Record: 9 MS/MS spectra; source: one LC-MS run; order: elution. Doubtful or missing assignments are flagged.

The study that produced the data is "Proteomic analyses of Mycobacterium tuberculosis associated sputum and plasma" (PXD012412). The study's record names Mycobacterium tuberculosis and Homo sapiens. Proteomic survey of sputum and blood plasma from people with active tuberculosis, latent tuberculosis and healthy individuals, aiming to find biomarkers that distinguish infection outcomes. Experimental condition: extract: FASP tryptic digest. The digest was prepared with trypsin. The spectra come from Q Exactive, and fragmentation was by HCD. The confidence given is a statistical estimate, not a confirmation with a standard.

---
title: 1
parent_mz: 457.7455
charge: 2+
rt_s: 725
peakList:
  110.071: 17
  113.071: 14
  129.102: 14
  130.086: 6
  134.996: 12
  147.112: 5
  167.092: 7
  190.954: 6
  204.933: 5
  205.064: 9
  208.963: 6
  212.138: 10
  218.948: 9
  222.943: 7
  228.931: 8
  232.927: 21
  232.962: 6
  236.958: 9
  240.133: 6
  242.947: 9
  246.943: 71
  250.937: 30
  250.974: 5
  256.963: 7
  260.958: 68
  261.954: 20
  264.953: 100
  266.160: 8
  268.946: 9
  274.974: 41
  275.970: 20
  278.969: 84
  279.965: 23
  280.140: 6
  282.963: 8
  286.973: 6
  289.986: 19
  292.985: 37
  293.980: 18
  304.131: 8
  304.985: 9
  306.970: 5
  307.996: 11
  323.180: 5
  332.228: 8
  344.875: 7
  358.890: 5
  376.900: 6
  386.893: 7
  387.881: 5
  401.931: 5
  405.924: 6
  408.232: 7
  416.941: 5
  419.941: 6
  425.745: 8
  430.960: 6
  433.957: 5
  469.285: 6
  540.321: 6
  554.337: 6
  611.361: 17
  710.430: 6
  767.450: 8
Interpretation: M(+15.99)GVAAHK(+57.02)K
Confidence: outside chance, 25%
Other possibilities: M(+15.99)GVAAH(+57.02)KK (outside chance, 15%)
Too few site-determining ions to place the modification firmly.
Fragment assignments (first sequence): 110.071 [immonium H]; 129.102 [y1-H2O]; 130.086 [y1-NH3]; 147.112 [y1]; 205.064 [b2]; 240.133 [b3-CH4SO]; 304.131 [b3]; 332.228 [y2]; 425.745 [precursor-CH4SO 2+]; 469.285 [y3]; 540.321 [y4]; 611.361 [y5]; 710.430 [y6]; 767.450 [y7]

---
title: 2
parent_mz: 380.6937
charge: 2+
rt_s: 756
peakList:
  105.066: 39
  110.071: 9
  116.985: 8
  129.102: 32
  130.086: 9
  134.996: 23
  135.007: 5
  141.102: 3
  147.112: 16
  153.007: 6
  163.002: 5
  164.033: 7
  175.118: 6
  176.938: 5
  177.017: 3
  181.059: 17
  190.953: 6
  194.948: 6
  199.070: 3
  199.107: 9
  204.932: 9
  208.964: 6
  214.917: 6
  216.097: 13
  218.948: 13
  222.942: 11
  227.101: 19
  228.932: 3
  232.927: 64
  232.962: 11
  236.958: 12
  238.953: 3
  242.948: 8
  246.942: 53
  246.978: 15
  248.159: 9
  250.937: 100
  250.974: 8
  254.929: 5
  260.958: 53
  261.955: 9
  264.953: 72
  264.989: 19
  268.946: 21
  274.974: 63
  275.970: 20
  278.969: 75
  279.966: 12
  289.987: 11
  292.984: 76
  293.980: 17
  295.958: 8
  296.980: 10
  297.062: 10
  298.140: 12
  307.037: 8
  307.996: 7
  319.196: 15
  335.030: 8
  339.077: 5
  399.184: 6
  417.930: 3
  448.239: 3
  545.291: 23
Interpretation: SQPEATK
Confidence: favoured, 80%
Other possibilities: none found
Fragment assignments: 129.102 [y1-H2O]; 130.086 [y1-NH3]; 147.112 [y1]; 199.070 [b2-NH3]; 216.097 [b2]; 248.159 [y2]; 319.196 [y3]; 448.239 [y4]; 545.291 [y5]

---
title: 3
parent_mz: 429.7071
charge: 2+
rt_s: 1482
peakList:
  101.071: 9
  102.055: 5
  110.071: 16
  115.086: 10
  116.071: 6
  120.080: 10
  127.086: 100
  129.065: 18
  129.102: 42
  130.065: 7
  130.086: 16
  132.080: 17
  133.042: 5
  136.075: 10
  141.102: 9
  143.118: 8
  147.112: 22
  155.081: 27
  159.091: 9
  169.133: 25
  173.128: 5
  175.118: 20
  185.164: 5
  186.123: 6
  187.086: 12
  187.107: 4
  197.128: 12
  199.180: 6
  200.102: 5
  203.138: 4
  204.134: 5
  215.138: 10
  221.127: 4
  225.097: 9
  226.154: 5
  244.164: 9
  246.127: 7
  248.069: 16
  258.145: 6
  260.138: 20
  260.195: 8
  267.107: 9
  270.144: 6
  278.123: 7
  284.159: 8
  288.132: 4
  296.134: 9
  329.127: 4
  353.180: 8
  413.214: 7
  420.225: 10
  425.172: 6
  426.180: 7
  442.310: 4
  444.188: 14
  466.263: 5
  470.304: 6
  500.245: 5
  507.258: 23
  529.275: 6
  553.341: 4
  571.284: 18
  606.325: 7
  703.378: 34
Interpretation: TWASHEK
Confidence: uncertain, 60%
Other possibilities: none found
Fragment assignments: 102.055 [immonium E]; 110.071 [immonium H]; 129.102 [y1-H2O]; 130.086 [y1-NH3]; 147.112 [y1]; 159.091 [immonium W]; 258.145 [y2-H2O]; 260.138 [a2]; 288.132 [b2]; 413.214 [y3]; 500.245 [y4]; 571.284 [y5]

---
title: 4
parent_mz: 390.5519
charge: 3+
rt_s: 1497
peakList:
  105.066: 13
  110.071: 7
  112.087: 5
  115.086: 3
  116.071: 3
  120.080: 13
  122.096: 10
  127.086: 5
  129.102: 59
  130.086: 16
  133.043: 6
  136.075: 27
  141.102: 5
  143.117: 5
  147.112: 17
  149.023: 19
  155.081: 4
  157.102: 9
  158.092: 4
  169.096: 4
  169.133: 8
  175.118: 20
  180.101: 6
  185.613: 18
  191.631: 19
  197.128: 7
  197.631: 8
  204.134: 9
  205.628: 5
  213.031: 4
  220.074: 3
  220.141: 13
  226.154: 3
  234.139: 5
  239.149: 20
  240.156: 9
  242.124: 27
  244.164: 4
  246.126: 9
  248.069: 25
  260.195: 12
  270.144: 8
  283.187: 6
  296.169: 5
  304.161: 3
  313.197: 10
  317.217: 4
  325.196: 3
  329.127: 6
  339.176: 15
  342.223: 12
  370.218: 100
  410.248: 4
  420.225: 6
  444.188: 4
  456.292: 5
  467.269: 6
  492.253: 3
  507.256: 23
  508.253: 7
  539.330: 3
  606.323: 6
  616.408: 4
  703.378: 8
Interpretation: (+57.02)-VRGPPVSC(+57.02)IK
Confidence: favoured, 75%
Other possibilities: none found
Fragment assignments: 112.087 [immonium R-NH3]; 127.086 [internal-GP-CO]; 129.102 [a1]; 130.086 [y1-NH3]; 133.043 [immonium C(cam)]; 147.112 [y1]; 155.081 [internal-GP]; 157.102 [b2 2+]; 169.133 [internal-PV-CO]; 185.613 [b3 2+]; 197.128 [internal-PV]; 220.074 [internal-SC(+57.02)-CO]; 234.139 [b4 2+]; 248.069 [internal-SC(+57.02)]; 260.195 [y2]; 296.169 [b2-NH3]; 313.197 [b2]; 342.223 [a3]; 370.218 [b3]; 420.225 [y3]; 444.188 [internal-PVSC(+57.02)]; 467.269 [b4]; 507.256 [y4]; 606.323 [y5]; 703.378 [y6]

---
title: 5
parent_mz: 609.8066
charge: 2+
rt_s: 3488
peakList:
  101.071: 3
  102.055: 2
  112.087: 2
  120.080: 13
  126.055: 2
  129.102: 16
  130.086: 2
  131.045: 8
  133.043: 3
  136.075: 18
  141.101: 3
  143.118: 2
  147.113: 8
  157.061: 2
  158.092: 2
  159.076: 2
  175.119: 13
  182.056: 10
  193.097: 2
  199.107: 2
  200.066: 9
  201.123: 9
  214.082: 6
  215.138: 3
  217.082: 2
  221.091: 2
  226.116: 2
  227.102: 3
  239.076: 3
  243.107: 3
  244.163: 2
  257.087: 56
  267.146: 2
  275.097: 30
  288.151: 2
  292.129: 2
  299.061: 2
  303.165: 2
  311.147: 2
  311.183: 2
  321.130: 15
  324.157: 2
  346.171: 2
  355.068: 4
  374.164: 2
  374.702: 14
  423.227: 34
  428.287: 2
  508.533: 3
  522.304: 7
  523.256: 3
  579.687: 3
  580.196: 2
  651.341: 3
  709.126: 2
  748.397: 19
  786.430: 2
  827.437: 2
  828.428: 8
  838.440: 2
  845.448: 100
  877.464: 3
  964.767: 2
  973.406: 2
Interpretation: (+43.01)-SSGVPPEVFTR
Confidence: probable, 90%
Other possibilities: none found
Molecular formula: C53H83N15O18
Calculated mass: 1217.6041 Da
Matched intensity: 67%
Order not shown by the fragments: S2-G3, F9-T10
Fragment assignments: 102.055 [immonium E]; 112.087 [immonium R-NH3]; 120.080 [immonium F]; 131.045 [b1]; 158.092 [y1-NH3]; 175.119 [y1]; 199.107 [internal-PE-CO]; 200.066 [b2-H2O]; 227.102 [internal-PE]; 257.087 [b3-H2O]; 275.097 [b3]; 346.171 [a4]; 374.164 [b4]; 374.702 [y6 2+]; 423.227 [y3]; 522.304 [y4]; 651.341 [y5]; 748.397 [y6]; 827.437 [y7-H2O]; 828.428 [y7-NH3]; 845.448 [y7]

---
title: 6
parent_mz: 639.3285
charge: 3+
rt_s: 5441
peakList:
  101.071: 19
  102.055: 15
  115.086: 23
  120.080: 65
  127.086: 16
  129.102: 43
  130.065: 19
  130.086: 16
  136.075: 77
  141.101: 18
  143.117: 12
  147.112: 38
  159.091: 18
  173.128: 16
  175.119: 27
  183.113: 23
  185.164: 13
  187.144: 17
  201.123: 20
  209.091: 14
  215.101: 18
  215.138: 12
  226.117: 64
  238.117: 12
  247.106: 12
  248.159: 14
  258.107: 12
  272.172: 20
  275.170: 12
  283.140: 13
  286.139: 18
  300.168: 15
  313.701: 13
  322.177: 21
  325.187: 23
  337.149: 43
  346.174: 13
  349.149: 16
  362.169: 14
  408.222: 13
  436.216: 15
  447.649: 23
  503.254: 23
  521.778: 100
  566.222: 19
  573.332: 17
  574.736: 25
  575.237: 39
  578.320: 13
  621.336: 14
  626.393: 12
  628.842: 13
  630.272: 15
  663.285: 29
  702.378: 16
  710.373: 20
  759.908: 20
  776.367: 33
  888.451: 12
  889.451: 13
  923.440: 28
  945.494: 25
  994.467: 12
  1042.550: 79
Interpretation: (+43.01)-EPQVYTLPPSRDELTK
Confidence: uncertain, 60%
Other possibilities: none found
Fragment assignments: 101.071 [immonium Q]; 102.055 [immonium E]; 129.102 [y1-H2O]; 130.086 [y1-NH3]; 136.075 [immonium Y]; 147.112 [y1]; 248.159 [y2]; 325.187 [internal-PQV]; 521.778 [y9 2+]; 578.320 [y10 2+]; 628.842 [y11 2+]; 702.378 [internal-PQVYTL]; 710.373 [y12 2+]; 759.908 [y13 2+]; 945.494 [y8]; 1042.550 [y9]

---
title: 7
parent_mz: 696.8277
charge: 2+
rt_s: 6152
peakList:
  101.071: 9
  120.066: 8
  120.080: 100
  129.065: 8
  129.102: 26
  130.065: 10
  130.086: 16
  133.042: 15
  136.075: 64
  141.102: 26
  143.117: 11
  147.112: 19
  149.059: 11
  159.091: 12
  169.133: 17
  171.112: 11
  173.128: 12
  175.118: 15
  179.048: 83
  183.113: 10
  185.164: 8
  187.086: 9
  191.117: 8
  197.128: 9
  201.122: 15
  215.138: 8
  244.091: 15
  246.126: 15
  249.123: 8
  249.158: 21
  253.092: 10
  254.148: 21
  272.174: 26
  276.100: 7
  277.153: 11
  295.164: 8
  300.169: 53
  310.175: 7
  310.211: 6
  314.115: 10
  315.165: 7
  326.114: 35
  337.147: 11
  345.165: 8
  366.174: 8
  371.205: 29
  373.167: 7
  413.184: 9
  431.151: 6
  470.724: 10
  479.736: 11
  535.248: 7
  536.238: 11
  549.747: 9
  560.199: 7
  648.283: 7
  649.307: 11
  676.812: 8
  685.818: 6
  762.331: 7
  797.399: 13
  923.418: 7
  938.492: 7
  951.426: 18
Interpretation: DHLQQGSANFIY
Confidence: outside chance, 30%
Other possibilities: none found
Fragment assignments: 101.071 [immonium Q]; 120.080 [immonium F]; 136.075 [immonium Y]; 253.092 [b2]; 277.153 [y2-H2O]; 295.164 [y2]; 366.174 [b3]; 549.747 [b10 2+]; 951.426 [b9]

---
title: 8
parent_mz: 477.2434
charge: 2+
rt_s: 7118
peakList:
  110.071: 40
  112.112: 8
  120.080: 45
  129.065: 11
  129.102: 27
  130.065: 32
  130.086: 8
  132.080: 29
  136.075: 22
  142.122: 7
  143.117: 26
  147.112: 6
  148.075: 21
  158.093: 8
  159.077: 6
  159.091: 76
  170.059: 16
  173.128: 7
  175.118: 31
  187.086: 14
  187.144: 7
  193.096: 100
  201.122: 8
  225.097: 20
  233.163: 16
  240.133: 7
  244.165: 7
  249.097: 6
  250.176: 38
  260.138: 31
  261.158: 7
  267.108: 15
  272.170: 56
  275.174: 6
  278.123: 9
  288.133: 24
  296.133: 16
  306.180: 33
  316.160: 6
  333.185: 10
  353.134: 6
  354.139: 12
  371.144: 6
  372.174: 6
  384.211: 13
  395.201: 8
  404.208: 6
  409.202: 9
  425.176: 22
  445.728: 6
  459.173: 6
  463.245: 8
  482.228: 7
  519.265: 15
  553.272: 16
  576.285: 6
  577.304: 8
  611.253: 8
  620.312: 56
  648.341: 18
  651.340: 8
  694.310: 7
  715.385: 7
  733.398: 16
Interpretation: FGTICREK
Confidence: outside chance, 25%
Other possibilities: none found
Fragment assignments: 120.080 [immonium F]; 129.102 [y1-H2O]; 130.086 [y1-NH3]; 147.112 [y1]; 187.086 [b2-H2O]; 288.133 [b3-H2O]; 316.160 [y5-NH3 2+]; 395.201 [y7-NH3 2+]; 648.341 [y5]

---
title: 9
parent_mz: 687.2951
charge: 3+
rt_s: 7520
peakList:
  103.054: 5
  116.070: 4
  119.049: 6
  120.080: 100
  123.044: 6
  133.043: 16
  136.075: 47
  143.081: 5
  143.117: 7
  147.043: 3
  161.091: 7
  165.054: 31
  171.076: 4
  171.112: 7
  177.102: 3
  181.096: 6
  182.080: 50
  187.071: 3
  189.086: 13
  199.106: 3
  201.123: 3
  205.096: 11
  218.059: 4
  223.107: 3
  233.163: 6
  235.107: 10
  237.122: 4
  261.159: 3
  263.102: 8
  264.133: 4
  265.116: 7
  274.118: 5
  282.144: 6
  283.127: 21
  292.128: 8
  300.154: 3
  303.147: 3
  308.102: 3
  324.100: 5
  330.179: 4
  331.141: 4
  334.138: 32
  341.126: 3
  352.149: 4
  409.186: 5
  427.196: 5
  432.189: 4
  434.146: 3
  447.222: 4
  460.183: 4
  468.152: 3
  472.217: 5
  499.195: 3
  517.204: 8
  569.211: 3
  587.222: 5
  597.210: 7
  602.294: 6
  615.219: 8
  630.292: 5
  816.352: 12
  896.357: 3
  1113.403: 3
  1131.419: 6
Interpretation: FGSYC(+57.02)PTTC(+57.02)GIADFLSTY
Confidence: probable, 90%
Other possibilities: none found
Molecular formula: C92H130N20O30S2
Calculated mass: 2058.8703 Da
Matched intensity: 79%
Order not shown by the fragments: F1-G2, Y4-C5, P6-G10, I11-S16
Fragment assignments: 120.080 [immonium F]; 133.043 [immonium C(cam)]; 136.075 [immonium Y]; 143.117 [internal-GI-CO]; 161.091 [internal-ST-CO]; 171.076 [internal-ST-H2O]; 171.112 [internal-GI]; 177.102 [a2]; 181.096 [internal-PT-H2O]; 182.080 [y1]; 187.071 [internal-AD]; 189.086 [internal-ST]; 199.106 [internal-PT]; 201.123 [internal-LS]; 205.096 [b2]; 218.059 [internal-C(+57.02)G]; 233.163 [internal-FL-CO]; 235.107 [internal-DF-CO]; 261.159 [internal-FL]; 263.102 [internal-DF]; 264.133 [a3]; 265.116 [y2-H2O]; 274.118 [b3-H2O]; 282.144 [internal-PTT-H2O]; 283.127 [y2]; 292.128 [b3]; 300.154 [internal-PTT]; 324.100 [internal-YC(+57.02)]; 331.141 [internal-C(+57.02)GI]; 334.138 [internal-ADF]; 352.149 [y3-H2O]; 432.189 [internal-TC(+57.02)GI]; 447.222 [internal-IADF]; 460.183 [internal-C(+57.02)PTT]; 468.152 [internal-GSYC(+57.02)]; 517.204 [internal-PTTC(+57.02)G]; 587.222 [a5]; 597.210 [b5-H2O]; 615.219 [b5]; 630.292 [internal-PTTC(+57.02)GI]; 896.357 [b8-H2O]; 1113.403 [b10-H2O]; 1131.419 [b10]